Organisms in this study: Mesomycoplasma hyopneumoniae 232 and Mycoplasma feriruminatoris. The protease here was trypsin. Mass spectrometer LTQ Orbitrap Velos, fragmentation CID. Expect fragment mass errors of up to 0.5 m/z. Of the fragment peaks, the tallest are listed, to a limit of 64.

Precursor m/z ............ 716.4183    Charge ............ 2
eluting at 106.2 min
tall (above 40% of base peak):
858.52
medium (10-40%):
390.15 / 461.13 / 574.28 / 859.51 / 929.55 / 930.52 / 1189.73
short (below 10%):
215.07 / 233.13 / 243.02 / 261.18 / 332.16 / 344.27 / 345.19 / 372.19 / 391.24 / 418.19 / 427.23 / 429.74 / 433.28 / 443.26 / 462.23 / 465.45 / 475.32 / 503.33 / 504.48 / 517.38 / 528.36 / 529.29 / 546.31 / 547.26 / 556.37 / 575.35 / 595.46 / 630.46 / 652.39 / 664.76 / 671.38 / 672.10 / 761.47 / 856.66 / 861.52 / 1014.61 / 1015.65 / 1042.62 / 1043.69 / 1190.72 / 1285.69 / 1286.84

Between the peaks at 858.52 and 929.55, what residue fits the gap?
Subtraction gives 71.03, which matches the residue mass of alanine (A) (71.04).

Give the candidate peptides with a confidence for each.
IEFLAPMIVSAIK (0.99)

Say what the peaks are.
y4 = 418.19, y7 +MIV = 761.47, y8 +P = 858.52, y8++ = 429.74, y9 +A = 929.55, y10 +L = 1042.62, y11 +F = 1189.73, y11++ = 595.46, b3 +IEF = 390.15, b4 +L = 503.33, b5 +A = 574.28, b6 +P = 671.38, b9 +MIV = 1014.61, b12 +SAI = 1285.69, b3-H2O = 372.19, a2 = 215.07, a4 = 475.32, a5 = 546.31, b3 isotope = 391.24, b4 isotope = 504.48, b5 isotope = 575.35, y8 isotope = 859.51, y9 isotope = 930.52, y10 isotope = 1043.69, y11 isotope = 1190.72, b12 isotope = 1286.84

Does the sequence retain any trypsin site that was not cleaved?
The peptide contains none.

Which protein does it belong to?
Fructose-bisphosphate aldolase (mhp589, Q5ZZW8, Mesomycoplasma hyopneumoniae), residues 59 to 71.

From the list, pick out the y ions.
y4, y7, y8, y9, y10 and y11.

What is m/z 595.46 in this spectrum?
Ion y11++ is the peak at m/z 595.46: the last 11 residues (FLAPMIVSAIK), charge 2+.